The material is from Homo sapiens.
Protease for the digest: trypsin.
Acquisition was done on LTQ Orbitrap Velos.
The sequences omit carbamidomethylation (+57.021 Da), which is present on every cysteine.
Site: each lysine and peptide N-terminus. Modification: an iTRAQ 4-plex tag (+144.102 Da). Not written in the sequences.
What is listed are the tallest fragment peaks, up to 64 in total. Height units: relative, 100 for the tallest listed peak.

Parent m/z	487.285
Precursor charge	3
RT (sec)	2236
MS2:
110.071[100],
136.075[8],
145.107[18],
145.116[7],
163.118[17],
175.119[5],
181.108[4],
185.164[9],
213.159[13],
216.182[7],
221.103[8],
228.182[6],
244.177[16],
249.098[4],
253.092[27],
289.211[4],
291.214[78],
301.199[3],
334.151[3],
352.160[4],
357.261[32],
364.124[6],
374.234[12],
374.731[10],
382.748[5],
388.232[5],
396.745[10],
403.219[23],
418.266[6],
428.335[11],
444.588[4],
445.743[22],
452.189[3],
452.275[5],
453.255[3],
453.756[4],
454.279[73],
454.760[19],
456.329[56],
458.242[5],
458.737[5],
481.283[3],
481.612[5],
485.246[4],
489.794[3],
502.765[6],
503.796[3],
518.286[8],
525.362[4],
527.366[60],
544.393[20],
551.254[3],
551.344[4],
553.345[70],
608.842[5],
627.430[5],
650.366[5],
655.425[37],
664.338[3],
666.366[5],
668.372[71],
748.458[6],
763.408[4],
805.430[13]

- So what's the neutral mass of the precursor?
  1458.833 Da, obtained as 3 × (m/z − 1.00728).

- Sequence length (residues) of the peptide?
  It contains 10 residues.

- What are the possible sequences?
  VLVAQHDVYK
Estimated probability: 99%

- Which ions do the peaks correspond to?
  291.214  y1 +K
454.279  y2 +Y
553.345  y3 +V
668.372  y4 +D
805.430  y5 +H
403.219  y5^2
502.765  y7^2 +AQ
608.842  y9^2 +LV
244.177  b1 +V
357.261  b2 +L
456.329  b3 +V
527.366  b4 +A
655.425  b5 +Q
396.745  b6^2 +H
503.796  b8^2 +DV
650.366  y4-18
458.242  y6-18^2
458.737  y6-17^2
388.232  b6-17^2
445.743  b7-17^2
216.182  a1
428.335  a3
627.430  a5
481.283  p-18^3
481.612  p-17^3
185.164  LV-28 internal
213.159  LV internal
253.092  HD internal
352.160  HDV internal
452.189  AQHD internal
110.071  imm. H
136.075  imm. Y
145.107  cleaved tag